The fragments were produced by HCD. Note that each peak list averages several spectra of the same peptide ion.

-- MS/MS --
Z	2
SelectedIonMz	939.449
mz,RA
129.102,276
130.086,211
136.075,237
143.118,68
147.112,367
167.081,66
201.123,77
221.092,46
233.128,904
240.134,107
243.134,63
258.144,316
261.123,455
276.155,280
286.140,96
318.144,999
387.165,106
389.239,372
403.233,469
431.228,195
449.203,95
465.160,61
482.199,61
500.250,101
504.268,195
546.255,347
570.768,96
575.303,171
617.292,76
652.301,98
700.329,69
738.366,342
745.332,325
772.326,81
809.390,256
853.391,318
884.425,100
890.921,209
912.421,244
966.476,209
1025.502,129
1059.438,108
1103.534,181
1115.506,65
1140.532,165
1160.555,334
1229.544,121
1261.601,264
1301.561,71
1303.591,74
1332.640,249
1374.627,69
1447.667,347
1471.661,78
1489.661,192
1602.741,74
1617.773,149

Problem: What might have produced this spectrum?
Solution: PYGIDATGHIDYADLEK, almost certain

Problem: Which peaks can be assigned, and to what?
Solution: 318.144 = b3, 233.128 = a2, 403.233 = a4, 261.123 = b2, 389.239 = y3, 147.112 = y1, 546.255 = b5, 1447.667 = y13, 738.366 = y6, 1160.555 = y10, 745.332 = b14²⁺, 853.391 = y7, 258.144 = y2-H2O, 276.155 = y2, 129.102 = y1-H2O, 1261.601 = y11, 809.390 = y15²⁺, 1332.640 = y12, 912.421 = b9, 136.075 = Imm-Y, 130.086 = y1-NH3, 890.921 = y16²⁺, 966.476 = y8, 504.268 = y4, 431.228 = b4, 1489.661 = b14, 1103.534 = y9, 575.303 = y5, 1140.532 = b11, 1617.773 = y15, 1025.502 = b10, 884.425 = a9, 652.301 = b12²⁺, 570.768 = b11²⁺, 286.140 = int(GID), 449.203 = int(YGID), 617.292 = b6, 1303.591 = b12, 1602.741 = b15, 700.329 = b7-H2O, 1374.627 = b13, 243.134 = int(LE), 465.160 = int(DYAD), 221.092 = int(YG)

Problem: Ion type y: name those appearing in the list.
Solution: y1, y2, y3, y4, y5, y6, y7, y8, y9, y10, y11, y12, y13, y15 and y16.

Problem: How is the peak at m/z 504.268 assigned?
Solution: What appears at m/z 504.268 is y4, namely the last 4 residues (DLEK), charge 1+.